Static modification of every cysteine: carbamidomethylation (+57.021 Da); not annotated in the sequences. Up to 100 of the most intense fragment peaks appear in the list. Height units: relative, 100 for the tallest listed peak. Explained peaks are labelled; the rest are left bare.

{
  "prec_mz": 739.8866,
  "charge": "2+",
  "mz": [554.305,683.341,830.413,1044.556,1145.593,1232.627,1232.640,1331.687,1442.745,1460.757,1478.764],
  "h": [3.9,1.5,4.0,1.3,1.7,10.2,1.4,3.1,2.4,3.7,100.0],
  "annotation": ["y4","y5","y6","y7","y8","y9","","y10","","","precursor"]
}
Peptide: FVSTK(+86.04)FEHLER - very likely
Modified residues: hydroxyisobutyrylation on K5
Formula: C68H103N17O20
Theoretical neutral mass: 1477.7565 Da
Bond coverage: 7 of 10
Protein match: Trafficking protein particle complex subunit 11 (Trappc11, B2RXC1)
Location: 894-904
Neutral mass: 1477.759 Da
Residues whose order the peaks leave open: H8-R11

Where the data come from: This sample is of Mus musculus origin. Conditions of this sample: material: kidney. The digesting enzyme was trypsin. Analysis was carried out on timsTOF Pro. Fragment m/z values are singly charged equivalents where a charge could be assigned, and as recorded otherwise.